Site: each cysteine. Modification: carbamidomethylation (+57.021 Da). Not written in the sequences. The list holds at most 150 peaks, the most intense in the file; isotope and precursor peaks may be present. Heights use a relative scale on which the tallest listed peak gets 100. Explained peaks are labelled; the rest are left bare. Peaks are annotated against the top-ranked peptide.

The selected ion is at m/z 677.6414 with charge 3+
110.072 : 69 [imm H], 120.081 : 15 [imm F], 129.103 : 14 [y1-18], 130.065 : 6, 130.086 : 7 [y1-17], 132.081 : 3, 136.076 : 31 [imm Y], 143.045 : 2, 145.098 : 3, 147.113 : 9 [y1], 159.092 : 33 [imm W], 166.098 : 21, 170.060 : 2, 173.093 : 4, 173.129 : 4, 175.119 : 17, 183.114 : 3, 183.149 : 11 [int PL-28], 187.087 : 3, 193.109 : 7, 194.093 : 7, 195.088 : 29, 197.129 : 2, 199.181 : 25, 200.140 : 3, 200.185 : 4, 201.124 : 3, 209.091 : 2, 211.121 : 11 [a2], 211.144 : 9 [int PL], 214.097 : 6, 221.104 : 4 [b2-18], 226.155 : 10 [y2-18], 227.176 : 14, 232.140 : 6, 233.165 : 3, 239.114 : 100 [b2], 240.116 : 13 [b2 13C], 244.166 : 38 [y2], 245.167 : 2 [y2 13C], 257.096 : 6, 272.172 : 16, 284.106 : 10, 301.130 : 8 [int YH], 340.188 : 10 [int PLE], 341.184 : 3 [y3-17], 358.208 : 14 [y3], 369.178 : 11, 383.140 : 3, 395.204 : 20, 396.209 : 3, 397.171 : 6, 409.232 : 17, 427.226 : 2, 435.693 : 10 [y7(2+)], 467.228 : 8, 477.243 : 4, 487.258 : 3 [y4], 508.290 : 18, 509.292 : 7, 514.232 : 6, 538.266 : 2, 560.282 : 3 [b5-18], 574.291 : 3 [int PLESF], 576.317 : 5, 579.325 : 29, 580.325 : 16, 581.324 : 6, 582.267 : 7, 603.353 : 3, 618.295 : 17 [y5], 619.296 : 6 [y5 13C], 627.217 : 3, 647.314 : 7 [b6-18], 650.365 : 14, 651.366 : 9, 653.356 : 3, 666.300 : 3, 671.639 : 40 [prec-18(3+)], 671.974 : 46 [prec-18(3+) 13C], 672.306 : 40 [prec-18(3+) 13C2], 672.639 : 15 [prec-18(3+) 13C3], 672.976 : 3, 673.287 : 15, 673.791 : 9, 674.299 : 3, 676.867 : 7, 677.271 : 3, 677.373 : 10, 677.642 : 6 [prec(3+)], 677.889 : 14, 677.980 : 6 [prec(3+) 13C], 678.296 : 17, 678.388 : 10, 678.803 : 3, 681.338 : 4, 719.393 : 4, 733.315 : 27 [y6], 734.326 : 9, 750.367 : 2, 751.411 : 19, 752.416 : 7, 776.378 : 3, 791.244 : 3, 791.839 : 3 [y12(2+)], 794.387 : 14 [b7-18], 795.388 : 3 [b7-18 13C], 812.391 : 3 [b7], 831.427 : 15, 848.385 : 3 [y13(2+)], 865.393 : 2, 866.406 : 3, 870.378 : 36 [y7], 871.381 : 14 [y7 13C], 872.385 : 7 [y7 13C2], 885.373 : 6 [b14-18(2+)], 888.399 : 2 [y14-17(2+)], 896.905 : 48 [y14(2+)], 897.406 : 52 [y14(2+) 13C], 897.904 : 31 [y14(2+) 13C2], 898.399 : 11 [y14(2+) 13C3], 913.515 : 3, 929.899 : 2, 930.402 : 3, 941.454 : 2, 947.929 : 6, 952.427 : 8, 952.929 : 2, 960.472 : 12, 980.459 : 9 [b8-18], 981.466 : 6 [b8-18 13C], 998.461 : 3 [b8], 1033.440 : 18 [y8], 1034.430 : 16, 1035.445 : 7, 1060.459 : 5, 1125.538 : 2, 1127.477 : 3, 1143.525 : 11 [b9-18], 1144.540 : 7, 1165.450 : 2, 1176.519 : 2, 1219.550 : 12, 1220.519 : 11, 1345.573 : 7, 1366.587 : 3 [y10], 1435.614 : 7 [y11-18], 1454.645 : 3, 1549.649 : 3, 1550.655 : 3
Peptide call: HTPLESFWYHDMENPK
Match probability: 0.99
Molecular formula: C93H127N23O27S | Calculated monoisotopic mass: 2029.8992 Da | Error: +1.5 ppm | Species: Homo sapiens | Precursor neutral mass: 2029.902 Da

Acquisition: The sample material stems from Homo sapiens. Frag. method: HCD.